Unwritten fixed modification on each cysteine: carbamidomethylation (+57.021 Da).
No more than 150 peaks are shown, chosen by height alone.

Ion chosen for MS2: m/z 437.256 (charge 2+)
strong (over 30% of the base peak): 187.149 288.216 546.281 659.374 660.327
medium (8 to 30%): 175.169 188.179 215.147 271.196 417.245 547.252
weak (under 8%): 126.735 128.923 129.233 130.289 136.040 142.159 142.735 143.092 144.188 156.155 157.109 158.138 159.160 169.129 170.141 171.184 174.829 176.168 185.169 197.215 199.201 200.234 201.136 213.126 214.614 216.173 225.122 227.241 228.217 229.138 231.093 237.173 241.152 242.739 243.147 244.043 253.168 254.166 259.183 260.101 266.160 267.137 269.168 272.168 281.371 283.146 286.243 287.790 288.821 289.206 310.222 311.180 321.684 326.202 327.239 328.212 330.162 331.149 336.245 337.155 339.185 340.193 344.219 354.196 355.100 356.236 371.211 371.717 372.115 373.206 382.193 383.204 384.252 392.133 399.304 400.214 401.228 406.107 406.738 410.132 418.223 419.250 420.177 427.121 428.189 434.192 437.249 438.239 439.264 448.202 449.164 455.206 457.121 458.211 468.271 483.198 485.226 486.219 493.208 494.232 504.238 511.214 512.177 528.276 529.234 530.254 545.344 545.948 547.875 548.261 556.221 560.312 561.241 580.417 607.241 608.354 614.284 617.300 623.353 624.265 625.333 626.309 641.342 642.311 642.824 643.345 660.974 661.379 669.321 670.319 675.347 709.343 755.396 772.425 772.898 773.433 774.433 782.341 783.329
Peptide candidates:
1. TLLEELR (confidence 70%)
2. TILEELR (confidence 25%)
Neutral mass: 872.497 Da
Fragment ions, assuming the first: 187.15 [a2]; 659.37 [y5]; 546.28 [y4]; 215.15 [b2]; 417.25 [y3]; 528.28 [y4-H2O]; 400.21 [y3-NH3]; 641.34 [y5-H2O]; 437.25 [precursor 2+]; 328.21 [b3]; 310.22 [b3-H2O]; 157.11 [y1-H2O]; 439.26 [b4-H2O]; 321.68 [y5-NH3 2+]

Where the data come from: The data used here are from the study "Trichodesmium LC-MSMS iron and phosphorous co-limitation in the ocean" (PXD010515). Organism(s): Trichodesmium erythraeum IMS101. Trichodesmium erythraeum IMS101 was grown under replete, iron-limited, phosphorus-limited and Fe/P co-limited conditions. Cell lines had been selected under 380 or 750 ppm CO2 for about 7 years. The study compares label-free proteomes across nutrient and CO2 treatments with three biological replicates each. Sample details: strain: IMS101. Digestion enzyme: trypsin. Acquisition instrument: Orbitrap Fusion.